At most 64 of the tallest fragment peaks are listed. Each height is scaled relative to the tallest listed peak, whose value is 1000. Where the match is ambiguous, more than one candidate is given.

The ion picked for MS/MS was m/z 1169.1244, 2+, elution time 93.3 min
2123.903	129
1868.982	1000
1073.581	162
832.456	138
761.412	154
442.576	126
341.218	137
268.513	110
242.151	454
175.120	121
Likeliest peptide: AGLVQPGEGINEVQLATELGVSR
Match confidence: good
Calculated monoisotopic mass: 2336.2336 Da
Precursor mass error: +0.3 ppm
Intensity explained: 86%
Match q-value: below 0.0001
Measured neutral mass: 2336.234 Da
Order not fixed by the main ion series: A1-L3, P6-V13, Q14-L15, T17-S22
Explained peaks:
- 1868.982: y18
- 242.151: b3
- 1073.581: y10
- 761.412: y7
- 832.456: y8
- 341.218: b4
- 175.120: y1

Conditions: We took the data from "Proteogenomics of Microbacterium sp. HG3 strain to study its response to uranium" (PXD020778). Origin (species): Microbacterium sp. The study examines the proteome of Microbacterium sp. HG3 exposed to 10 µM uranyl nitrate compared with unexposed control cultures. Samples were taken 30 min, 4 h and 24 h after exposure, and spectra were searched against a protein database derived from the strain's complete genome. Proteins were digested with trypsin. Which instrument? Q Exactive HF.